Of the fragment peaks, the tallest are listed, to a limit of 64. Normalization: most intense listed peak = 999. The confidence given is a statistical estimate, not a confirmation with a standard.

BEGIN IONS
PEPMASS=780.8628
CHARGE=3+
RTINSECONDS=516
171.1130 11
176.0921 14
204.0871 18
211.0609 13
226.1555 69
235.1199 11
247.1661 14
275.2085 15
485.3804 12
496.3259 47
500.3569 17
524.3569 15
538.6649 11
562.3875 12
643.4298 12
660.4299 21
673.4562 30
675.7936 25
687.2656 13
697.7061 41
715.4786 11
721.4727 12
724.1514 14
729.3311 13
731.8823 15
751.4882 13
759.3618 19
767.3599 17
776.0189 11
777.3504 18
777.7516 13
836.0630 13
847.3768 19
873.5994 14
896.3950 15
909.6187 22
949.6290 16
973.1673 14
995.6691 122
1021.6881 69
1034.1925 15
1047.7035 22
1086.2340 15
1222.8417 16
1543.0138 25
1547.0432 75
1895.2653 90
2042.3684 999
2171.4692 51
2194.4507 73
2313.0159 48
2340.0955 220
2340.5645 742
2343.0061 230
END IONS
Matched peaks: {"y2 +KK": 275.2085, "y4 +PK": 500.3569, "y9": 995.6691, "y10(2+) +K": 562.3875, "y11 +V": 1222.8417, "y14 +PKV": 1547.0432, "y16(2+) +AK": 873.5994, "y18(2+) +KA": 973.1673, "y19 +P": 2042.3684, "y19(2+)": 1021.6881, "b2 +AV": 171.1130, "b5 +KPK": 524.3569, "b13(2+)": 673.4562, "b21": 2194.4507, "parent": 2340.5645, "KP internal": 226.1555, "PKAAK internal": 496.3259}
Best candidate: AVKPKAAKPKVVKPKKAAPKKK (0.99)
PTMs: none; Elemental formula: C110H202N32O23; Monoisotopic mass: 2339.5621 Da; Mass error: +1.9 ppm; Backbone bonds with an ion: 12 of 21; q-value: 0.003; Source protein: Histone H1.2 (H1-2, P16403); Protein's organism: Homo sapiens; Precursor neutral mass: 2339.567 Da; Order taken from the database: A1-V2, A7-K8, P9-V11, P14-A18, P19-K20

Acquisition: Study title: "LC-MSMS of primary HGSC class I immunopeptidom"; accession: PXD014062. Sample species: Homo sapiens. The sample: material: ovarian tumor tissue; clinical group: high-grade serous ovarian carcinoma; extract: MHC class I immunoprecipitated peptides (W6/32). There was no protease digestion in this experiment. The experiment used Q Exactive HF as its mass spectrometer.